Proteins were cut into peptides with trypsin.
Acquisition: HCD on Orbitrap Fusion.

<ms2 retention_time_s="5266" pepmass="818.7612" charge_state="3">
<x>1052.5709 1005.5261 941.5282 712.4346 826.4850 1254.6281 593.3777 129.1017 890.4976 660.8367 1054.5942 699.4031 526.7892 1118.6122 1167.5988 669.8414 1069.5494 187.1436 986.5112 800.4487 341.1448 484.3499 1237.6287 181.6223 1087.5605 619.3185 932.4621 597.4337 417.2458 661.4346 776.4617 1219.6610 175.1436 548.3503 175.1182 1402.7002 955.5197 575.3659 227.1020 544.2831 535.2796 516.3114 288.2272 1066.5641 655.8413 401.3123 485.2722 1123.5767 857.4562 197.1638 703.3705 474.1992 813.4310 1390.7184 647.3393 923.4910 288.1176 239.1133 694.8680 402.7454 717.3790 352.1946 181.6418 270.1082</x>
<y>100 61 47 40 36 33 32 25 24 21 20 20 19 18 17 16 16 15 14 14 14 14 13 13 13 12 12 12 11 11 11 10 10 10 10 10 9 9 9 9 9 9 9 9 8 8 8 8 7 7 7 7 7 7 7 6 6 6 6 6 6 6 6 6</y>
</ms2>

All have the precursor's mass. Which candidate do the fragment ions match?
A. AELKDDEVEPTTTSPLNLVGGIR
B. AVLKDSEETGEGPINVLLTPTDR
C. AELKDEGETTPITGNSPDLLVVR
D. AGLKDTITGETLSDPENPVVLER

D, sequence AGLKDTITGETLSDPENPVVLER. The matched b and y ions number 1 for A, 1 for B, 1 for C and 17 for D.

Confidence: 0.99
Ion assignments: 175.1182 y1; 227.1020 internal PE; 270.1082 internal TGE-H2O; 288.1176 internal TGE; 341.1448 internal PEN; 417.2458 y3; 485.2722 b5; 516.3114 y4; 526.7892 y9++; 535.2796 b11-H2O++; 544.2831 b11++; 699.4031 b7; 712.4346 y6; 800.4487 b8; 826.4850 y7; 955.5197 y8; 986.5112 b10; 1052.5709 y9; 1069.5494 b11-H2O; 1087.5605 b11; 1167.5988 y10; 1254.6281 y11; 1402.7002 b14